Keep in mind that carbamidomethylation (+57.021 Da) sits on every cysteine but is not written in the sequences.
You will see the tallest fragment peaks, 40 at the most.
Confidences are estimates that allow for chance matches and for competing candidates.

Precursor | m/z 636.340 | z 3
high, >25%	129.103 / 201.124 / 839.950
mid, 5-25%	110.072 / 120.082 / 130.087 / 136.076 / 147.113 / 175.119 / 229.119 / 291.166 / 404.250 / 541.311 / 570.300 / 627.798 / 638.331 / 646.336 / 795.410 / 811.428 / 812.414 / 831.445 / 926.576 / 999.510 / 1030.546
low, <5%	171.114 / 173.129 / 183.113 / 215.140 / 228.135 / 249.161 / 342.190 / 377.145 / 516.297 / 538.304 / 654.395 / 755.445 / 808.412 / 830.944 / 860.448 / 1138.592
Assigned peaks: [(147.113, "y1+ +K"), (291.166, "y3+ +GS"), (404.250, "y4+ +L"), (541.311, "y5+ +H"), (654.395, "y6+ +L"), (755.445, "y7+ +T"), (999.510, "y9+ +N(+0.98)E"), (811.428, "y14++"), (839.950, "y15++ +G"), (229.119, "b2+ +DL"), (570.300, "b5+ +GQR"), (129.103, "y1-H2O+"), (130.087, "y1-NH3+"), (830.944, "y15-H2O++"), (831.445, "y15-NH3++"), (201.124, "a2+"), (171.114, "internal LG"), (215.140, "internal TL"), (342.190, "internal GQR"), (110.072, "imm. H")]
ID: DLGQRPLQN(+0.98)ETLHLGSK (prob. 90%); DLGQRPLQ(+0.98)NETLHLGSK (prob. 5%)
Modifications: deamidation on N9; Elemental formula: C81H135N25O28; Calculated mass: 1905.9908 Da; Matched intensity: 69%; Bond coverage: 10 of 16; Protein match: Protein FAM187B (FAM187B, Q17R55); Residues: 122-138

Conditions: The biological source of the sample is Homo sapiens. Proteins were digested with trypsin. The method of fragmentation was HCD.